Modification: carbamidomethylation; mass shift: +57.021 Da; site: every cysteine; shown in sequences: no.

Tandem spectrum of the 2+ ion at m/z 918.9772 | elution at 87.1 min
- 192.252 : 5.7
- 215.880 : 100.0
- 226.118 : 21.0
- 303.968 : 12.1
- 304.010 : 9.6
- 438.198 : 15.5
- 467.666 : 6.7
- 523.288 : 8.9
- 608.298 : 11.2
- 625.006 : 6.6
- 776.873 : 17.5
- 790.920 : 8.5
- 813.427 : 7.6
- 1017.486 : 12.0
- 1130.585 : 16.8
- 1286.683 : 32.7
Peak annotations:
mz,ion
1286.683,y12
1130.585,y10
438.198,b4
1017.486,y9
608.298,b6
523.288,y5
Candidate: (-17.03)-QTPQIGVIEDLHAAAYK
Reliability: 90%
PTMs: cyclisation to pyroglutamate on the N-terminus
Monoisotopic mass: 1835.9418 Da
Share of listed intensity explained: 33%
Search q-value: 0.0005
Source protein: Cytochrome b-c1 complex subunit 2, mitochondrial (uqcrc2b, Q6IQ59)
Protein positions: 168-184
Organism: Danio rerio
Observed mass: 1835.940 Da

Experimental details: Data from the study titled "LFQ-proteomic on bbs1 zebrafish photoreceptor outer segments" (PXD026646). Sampled organism(s): Danio rerio. Experimental condition: material: photoreceptor outer segments (retina); genotype: bbs1 knockout; time: adult, 5 months; extract: sucrose gradient enriched outer segments. The proteins underwent trypsin digestion. The fragmentation method was HCD, and the measurements were made on Q Exactive HF.